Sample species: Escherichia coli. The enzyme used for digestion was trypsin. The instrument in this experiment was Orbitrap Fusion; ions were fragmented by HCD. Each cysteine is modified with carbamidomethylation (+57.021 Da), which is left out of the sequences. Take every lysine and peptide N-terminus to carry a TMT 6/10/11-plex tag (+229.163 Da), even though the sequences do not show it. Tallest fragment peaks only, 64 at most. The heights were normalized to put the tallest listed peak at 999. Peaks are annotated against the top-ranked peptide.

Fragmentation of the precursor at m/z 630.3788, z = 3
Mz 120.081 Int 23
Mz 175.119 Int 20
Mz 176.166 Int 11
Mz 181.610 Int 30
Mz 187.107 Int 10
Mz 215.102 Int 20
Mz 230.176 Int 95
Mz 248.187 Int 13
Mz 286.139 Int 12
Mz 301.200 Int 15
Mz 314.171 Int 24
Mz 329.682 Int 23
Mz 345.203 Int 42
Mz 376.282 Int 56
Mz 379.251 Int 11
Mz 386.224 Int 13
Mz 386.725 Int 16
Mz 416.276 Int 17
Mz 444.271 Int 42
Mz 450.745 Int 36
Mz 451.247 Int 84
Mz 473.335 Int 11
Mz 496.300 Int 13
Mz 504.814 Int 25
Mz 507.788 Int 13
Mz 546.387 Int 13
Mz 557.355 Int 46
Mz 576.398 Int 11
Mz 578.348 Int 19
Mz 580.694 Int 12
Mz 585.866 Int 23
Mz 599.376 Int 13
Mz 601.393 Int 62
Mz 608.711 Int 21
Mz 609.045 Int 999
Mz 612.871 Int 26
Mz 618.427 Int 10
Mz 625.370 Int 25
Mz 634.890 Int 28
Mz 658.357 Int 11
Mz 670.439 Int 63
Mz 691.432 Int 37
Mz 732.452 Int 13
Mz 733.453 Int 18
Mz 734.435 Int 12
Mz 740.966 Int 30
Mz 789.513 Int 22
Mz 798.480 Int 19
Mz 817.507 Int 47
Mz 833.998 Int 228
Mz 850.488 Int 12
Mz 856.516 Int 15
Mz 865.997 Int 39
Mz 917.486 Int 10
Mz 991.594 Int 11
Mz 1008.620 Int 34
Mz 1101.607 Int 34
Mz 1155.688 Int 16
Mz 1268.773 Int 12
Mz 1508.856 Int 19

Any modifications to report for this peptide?
Yes, as follows: oxidation on M8.

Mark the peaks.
[(120.081, "Imm-F"), (301.200, "y3²⁺"), (345.203, "b1"), (376.282, "y1"), (379.251, "y4²⁺"), (416.276, "a2"), (444.271, "b2"), (557.355, "b3"), (601.393, "y3"), (609.045, "parent-CH4SO³⁺"), (670.439, "b4"), (789.513, "a5"), (817.507, "b5"), (1008.620, "y7-CH4SO"), (1155.688, "y8-CH4SO"), (1268.773, "y9-CH4SO")]

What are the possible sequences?
1) DVILFPAM[Oxidation]RPQK	confident, 99%

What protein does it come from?
Lysine--tRNA ligase, heat inducible (lysU, P0A8N6), residues 494 to 505.

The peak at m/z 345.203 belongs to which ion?
The signal at m/z 345.203 corresponds to b1, namely the first residue (D), charge 1+.